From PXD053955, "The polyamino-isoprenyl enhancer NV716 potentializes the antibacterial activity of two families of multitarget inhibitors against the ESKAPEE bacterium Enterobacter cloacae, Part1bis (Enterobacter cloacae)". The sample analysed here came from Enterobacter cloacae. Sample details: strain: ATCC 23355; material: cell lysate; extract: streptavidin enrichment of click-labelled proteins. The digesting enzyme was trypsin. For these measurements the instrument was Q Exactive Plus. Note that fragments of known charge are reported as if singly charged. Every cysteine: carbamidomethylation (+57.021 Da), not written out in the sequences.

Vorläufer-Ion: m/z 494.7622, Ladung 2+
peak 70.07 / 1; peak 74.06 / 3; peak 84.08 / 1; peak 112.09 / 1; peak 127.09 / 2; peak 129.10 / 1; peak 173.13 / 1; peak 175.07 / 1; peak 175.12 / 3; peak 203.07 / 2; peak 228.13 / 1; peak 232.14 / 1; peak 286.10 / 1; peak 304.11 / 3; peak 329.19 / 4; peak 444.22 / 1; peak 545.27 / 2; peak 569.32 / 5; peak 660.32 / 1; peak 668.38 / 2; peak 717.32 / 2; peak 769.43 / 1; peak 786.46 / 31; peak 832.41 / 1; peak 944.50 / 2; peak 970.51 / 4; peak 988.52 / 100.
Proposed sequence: SDTVTRPGR
Confidence: very strong, 99%
Modified residues: none
Chemical formula: C39H69N15O15
Share of listed intensity explained: 89%
Cleavages seen: 5 of 8
Order not fixed by the main ion series: S1-D2, V4-R6
Marked peaks:
peak 70.07 / 1 immonium P; peak 74.06 / 3 immonium T; peak 84.08 / 1 ?; peak 112.09 / 1 immonium R-17; peak 127.09 / 2 ?; peak 129.10 / 1 ?; peak 173.13 / 1 ?; peak 175.07 / 1 a2; peak 175.12 / 3 y1; peak 203.07 / 2 b2; peak 228.13 / 1 ?; peak 232.14 / 1 y2; peak 286.10 / 1 b3-18; peak 304.11 / 3 b3; peak 329.19 / 4 y3; peak 444.22 / 1 ?; peak 545.27 / 2 ?; peak 569.32 / 5 y5-17; peak 660.32 / 1 ?; peak 668.38 / 2 y6-17; peak 717.32 / 2 ?; peak 769.43 / 1 y7-17; peak 786.46 / 31 y7; peak 832.41 / 1 ?; peak 944.50 / 2 ?; peak 970.51 / 4 ?; peak 988.52 / 100 precursor.